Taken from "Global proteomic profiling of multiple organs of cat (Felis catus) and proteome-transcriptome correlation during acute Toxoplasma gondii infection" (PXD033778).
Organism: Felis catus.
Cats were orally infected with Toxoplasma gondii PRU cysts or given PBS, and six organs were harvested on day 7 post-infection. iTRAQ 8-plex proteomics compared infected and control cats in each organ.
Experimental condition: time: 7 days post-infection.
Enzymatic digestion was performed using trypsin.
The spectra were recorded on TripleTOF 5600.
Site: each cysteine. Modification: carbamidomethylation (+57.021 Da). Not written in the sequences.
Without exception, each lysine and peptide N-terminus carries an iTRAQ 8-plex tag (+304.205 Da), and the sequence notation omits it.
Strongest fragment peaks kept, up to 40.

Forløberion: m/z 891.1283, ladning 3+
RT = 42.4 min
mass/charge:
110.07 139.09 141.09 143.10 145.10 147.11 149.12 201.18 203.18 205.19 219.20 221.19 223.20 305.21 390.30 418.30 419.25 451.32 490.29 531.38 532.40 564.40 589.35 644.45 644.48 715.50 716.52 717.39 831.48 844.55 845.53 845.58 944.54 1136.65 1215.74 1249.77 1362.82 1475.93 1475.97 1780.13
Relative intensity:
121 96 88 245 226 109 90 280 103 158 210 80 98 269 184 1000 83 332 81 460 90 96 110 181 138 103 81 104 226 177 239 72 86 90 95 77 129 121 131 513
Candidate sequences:
* NAVLEHMEELQEQVAQLTER 60%
Observed mass: 2670.363 Da
Fragment ions: 717.39 y6+, 419.25 b1+, 490.29 b2+, 831.48 b5+, 110.07 imm. H, 305.21 tag ion